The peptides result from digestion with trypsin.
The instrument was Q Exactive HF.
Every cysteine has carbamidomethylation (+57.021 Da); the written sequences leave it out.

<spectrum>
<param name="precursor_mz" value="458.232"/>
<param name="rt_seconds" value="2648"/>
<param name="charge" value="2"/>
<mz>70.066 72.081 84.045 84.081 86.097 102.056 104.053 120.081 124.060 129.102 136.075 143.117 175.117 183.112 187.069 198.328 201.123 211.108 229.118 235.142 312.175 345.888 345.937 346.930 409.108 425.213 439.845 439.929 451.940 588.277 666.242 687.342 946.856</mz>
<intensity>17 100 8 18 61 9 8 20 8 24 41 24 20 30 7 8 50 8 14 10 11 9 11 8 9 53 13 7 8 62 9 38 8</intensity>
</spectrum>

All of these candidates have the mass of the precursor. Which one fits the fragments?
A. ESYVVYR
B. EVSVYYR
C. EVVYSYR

C, sequence EVVYSYR.

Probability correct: 0.99
Assignments: 72.081 -> imm(V); 84.045 -> imm(E-18); 102.056 -> a1; 136.075 -> imm(Y); 175.117 -> y1; 201.123 -> a2; 211.108 -> b2-18; 229.118 -> b2; 425.213 -> y3; 588.277 -> y4; 687.342 -> y5